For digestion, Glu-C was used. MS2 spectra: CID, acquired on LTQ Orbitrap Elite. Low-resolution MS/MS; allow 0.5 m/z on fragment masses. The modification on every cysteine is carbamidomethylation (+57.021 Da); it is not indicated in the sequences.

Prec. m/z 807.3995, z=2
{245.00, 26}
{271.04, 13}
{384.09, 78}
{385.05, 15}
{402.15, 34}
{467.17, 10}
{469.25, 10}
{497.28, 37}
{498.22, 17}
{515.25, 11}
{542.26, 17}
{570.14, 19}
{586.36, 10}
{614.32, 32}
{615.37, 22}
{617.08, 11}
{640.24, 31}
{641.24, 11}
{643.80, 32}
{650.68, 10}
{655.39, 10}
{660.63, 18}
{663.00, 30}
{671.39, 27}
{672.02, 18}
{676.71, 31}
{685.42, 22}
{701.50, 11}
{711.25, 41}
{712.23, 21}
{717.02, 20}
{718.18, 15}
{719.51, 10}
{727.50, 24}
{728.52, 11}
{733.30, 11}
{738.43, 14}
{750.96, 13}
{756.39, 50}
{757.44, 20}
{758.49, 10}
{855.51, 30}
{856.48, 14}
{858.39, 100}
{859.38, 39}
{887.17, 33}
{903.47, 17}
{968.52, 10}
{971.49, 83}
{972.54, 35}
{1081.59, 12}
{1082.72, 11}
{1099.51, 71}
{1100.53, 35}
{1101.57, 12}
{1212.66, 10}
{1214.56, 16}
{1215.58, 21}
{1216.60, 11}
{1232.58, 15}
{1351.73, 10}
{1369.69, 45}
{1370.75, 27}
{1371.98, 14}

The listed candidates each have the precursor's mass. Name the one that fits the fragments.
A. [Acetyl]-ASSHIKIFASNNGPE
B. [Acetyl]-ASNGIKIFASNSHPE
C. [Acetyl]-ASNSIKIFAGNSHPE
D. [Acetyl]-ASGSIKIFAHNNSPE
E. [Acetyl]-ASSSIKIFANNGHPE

Answer: C, [Acetyl]-ASNSIKIFAGNSHPE. b and y ions matched in the spectrum: 5 for A, 8 for B, 19 for C, 6 for D and 7 for E.

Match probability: 99%
Annotation: y2 at 245.00 | b4-H2O at 384.09 | b4 at 402.15 | y4 at 469.25 | b5-H2O at 497.28 | b5 at 515.25 | y6 at 640.24 | y6 isotope at 641.24 | b13++ at 685.42 | y7 at 711.25 | y7 isotope at 712.23 | b7-H2O at 738.43 | y14++ at 750.96 | b7 at 756.39 | b7 isotope at 757.44 | y8 at 858.39 | y8 isotope at 859.38 | b8 at 903.47 | y9 at 971.49 | y9 isotope at 972.54 | y10 at 1099.51 | y10 isotope at 1100.53 | y11 at 1212.66 | b12-H2O at 1214.56 | b12-NH3 at 1215.58 | b12-NH3 isotope at 1216.60 | b12 at 1232.58 | b13-H2O at 1351.73 | b13 at 1369.69 | b13 isotope at 1370.75